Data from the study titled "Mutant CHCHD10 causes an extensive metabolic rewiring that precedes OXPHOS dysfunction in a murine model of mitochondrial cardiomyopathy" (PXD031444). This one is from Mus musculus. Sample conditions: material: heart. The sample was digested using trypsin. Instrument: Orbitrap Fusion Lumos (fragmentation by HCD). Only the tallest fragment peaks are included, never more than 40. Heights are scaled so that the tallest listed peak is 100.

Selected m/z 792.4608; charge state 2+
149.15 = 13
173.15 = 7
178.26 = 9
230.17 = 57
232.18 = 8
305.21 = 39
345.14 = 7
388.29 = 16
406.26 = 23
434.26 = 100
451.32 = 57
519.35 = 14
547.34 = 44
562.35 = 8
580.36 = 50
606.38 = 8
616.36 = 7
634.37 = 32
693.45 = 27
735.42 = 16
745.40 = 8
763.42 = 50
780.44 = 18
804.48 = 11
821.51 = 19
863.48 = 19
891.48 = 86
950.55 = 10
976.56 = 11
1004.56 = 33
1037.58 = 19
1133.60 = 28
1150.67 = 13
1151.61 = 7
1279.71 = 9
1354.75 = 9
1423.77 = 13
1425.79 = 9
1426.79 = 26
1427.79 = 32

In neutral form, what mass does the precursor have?
1582.907 Da. Working: subtract the proton mass 1.00728 from the m/z, then multiply by 2.

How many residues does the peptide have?
A total of 8 residues.

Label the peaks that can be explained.
ion	m/z
y1 +K[TMTpro]	451.32
y2 +E	580.36
y3 +I	693.45
y4 +Q	821.51
y5 +E	950.55
y6 +S	1037.58
y7 +L	1150.67
b1 +[TMTpro]-E	434.26
b2 +L	547.34
b3 +S	634.37
b4 +E	763.42
b5 +Q	891.48
b6 +I	1004.56
b7 +E	1133.60
y2-H2O	562.35
y4-NH3	804.48
b3-H2O	616.36
b4-H2O	745.40
a1	406.26
a2	519.35
a3	606.38
a4	735.42
a5	863.48
a6	976.56
int. SEQ	345.14
tag ion	305.21

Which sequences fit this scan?
[TMTpro]-ELSEQIEK[TMTpro]
Certainty: very strong

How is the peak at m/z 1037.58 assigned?
That's y6 at m/z 1037.58, in other words the last 6 residues (SEQIEK), charge 1+.

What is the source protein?
Ezrin (Ezr, P26040), residues 364 to 371.

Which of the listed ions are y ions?
y1, y2, y3, y4, y5, y6 and y7.

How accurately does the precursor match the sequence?
Expected m/z 792.4604; deviation +0.5 ppm.